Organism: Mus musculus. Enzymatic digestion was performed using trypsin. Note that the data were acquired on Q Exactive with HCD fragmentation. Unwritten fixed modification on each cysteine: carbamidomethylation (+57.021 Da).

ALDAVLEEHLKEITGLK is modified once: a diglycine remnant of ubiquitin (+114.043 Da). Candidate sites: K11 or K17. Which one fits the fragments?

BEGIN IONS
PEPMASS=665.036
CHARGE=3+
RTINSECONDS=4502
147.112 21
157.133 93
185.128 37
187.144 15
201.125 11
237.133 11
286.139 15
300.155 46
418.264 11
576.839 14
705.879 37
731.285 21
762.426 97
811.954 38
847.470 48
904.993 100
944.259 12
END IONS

The location is K11: ALDAVLEEHLK[GG]EITGLK. Modification at K11 explains y1+ at 147.112 and y4+ at 418.264; modification at K17 does not.

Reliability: 90%
Alternative assignments: ALDAVLEEHLKEITGLK[GG], probability 10%
Peaks accounted for for the first candidate:
147.112 y1+
157.133 a2+
185.128 b2+
201.125 y4-NH3++
286.139 DAV internal
300.155 b3+
418.264 y4+
576.839 y9++
705.879 y11++
762.426 y12++
811.954 y13++
847.470 y14++
904.993 y15++